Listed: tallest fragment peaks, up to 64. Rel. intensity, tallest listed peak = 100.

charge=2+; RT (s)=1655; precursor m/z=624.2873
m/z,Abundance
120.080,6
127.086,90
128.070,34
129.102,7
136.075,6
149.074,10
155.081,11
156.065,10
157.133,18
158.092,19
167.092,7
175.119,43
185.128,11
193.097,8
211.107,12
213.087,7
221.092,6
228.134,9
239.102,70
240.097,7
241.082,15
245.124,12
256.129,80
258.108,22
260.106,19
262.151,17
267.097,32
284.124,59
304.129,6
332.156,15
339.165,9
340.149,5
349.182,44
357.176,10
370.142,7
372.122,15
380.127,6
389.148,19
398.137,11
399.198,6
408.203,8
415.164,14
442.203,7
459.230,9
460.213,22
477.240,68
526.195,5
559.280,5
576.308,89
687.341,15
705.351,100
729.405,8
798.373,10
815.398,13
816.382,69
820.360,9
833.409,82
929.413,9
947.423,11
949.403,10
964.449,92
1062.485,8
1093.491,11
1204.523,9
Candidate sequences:
- [Delta:H(2)C(2)]-QEMQEVQSSR | high
Modified residues: an acetaldehyde adduct on the N-terminus
Explained intensity: 77%
Backbone bonds with an ion: 9 of 9
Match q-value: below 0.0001
Precursor neutral mass: 1246.560 Da
Peaks accounted for:
705.351 y6
964.449 y8
127.086 a1
576.308 y5
833.409 y7
256.129 a2
816.382 y7-NH3
477.240 y4
284.124 b2
349.182 y3
175.119 y1
267.097 b2-NH3
460.213 y4-NH3
258.108 int QE
158.092 y1-NH3
389.148 int EMQ
260.106 int MQ
262.151 y2
687.341 y6-H2O
332.156 y3-NH3
415.164 b3
815.398 y7-H2O
245.124 y2-NH3
398.137 b3-NH3
1093.491 y9
947.423 y8-NH3
155.081 b1
357.176 int QEV
459.230 y4-H2O
339.165 int QEV-H2O
228.134 int VQ
408.203 y7-H2O(2+)
240.097 int QE-H2O
559.280 y5-NH3
526.195 b4-NH3

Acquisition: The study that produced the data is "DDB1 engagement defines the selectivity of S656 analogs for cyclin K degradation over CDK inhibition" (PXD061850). The sample material stems from Homo sapiens. The sample was digested using trypsin. Tandem mass spectra were obtained on Q Exactive HF by means of HCD fragmentation.